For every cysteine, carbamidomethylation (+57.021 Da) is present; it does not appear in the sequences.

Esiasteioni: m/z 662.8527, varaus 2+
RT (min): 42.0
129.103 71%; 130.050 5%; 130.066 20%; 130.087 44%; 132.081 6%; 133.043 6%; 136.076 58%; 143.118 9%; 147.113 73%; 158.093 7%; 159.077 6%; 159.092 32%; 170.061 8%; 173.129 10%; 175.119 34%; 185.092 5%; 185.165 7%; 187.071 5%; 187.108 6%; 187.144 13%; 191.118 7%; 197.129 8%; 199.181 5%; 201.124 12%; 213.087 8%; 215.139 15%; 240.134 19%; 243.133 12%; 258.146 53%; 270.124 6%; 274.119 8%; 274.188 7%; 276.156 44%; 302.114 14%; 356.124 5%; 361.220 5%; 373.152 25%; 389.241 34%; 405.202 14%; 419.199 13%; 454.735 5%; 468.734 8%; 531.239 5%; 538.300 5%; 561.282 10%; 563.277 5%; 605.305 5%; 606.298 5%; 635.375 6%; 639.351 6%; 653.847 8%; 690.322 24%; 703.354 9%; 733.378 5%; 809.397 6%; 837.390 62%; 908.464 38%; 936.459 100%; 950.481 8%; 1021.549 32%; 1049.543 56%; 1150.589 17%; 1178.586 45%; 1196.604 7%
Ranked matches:
  AFRGEQ[Deamidated]FVLEK (confidence 99%)
Modified residues: deamidation on Q6
Elemental formula: C61H93N15O18
Calculated monoisotopic mass: 1323.6823 Da
Intensity explained: 66%
Cleavages seen: 7 of 10
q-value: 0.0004
Protein: Beta-crystallin B3 (CRYBB3, P26998)
Location: 73-83
Protein's organism: Homo sapiens
Measured neutral mass: 1323.691 Da
Order taken from the database: A1-R3, G4-E5
Annotation:
936.459	b8
147.113	y1
129.103	y1-H2O
837.390	b7
1049.543	b9
258.146	y2-H2O
1178.586	b10
276.156	y2
130.087	y1-NH3
908.464	a8
389.241	y3
1021.549	a9
690.322	b6
1150.589	a10
215.139	int(LE-CO)
419.199	b7++
243.133	int(LE)
561.282	b5
468.734	b8++
653.847	p-H2O++
950.481	y8
191.118	a2
809.397	a7
635.375	y5
159.077	int(GE-CO)
187.071	int(GE)

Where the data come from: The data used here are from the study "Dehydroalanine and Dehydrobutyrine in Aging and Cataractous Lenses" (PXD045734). Sample species: Homo sapiens. The study quantifies dehydroalanine and dehydrobutyrine modifications on human lens proteins as a function of donor age and age-related nuclear cataract. Lenses from donors of different age groups, with or without cataract, were dissected into regions and fractionated by solubility before label-free proteomics. Experimental condition: material: lens fiber cells; extract: urea-insoluble fraction; lens region: inner nucleus. Peptides were produced with trypsin as the protease. Setup: Q Exactive, HCD.